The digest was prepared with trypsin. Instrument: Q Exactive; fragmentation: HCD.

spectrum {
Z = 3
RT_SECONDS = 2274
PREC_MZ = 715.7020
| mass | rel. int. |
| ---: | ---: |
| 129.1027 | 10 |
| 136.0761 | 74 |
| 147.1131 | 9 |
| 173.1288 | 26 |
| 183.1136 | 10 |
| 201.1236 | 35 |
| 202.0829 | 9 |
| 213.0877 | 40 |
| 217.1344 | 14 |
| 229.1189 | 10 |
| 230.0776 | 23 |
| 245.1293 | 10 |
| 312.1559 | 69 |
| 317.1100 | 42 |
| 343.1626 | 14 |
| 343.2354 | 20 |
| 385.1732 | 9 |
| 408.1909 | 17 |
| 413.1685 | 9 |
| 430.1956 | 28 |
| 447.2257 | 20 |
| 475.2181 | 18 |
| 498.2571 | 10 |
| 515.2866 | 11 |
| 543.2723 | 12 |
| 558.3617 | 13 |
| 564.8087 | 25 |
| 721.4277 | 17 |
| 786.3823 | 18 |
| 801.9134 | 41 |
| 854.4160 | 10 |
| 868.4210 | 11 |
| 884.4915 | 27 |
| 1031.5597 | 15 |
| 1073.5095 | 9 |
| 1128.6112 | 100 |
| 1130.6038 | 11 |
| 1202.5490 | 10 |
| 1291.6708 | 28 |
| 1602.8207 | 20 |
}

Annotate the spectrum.
1128.6112 is y9, 136.0761 is immonium Y, 312.1559 is PDV internal, 317.1100 is SND internal, 801.9134 is y13++, 213.0877 is PD internal, 201.1236 is b2, 430.1956 is b4, 1291.6708 is y10, 884.4915 is y7, 173.1288 is a2, 564.8087 is y9++, 230.0776 is ND internal, 343.2354 is y3, 1602.8207 is y13, 786.3823 is PFYYSK internal, 475.2181 is PDVY internal, 721.4277 is y6, 408.1909 is YPF internal, 1031.5597 is y8, 217.1344 is PF-CO internal, 343.1626 is NDL internal, 558.3617 is y5, 543.2723 is b5, 515.2866 is a5, 245.1293 is PF internal, 129.1027 is y1-H2O, 183.1136 is b2-H2O, 229.1189 is DL internal, 854.4160 is b8, 413.1685 is b4-NH3, 147.1131 is y1, 202.0829 is SN internal

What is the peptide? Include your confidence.
- LSNDLPDVYPFYYSKPVK - 99%

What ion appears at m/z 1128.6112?
What appears at m/z 1128.6112 is y9, namely the last 9 residues (PFYYSKPVK), charge 1+.

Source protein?
Allergen Cr-PI (Q25641), residues 264 to 281; number of other genes with the same peptide: 2.

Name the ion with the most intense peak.
The peak at m/z 1128.6112 is y9: the last 9 residues (PFYYSKPVK), charge 1+.

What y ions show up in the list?
y1, y3, y5, y6, y7, y8, y9, y10 and y13.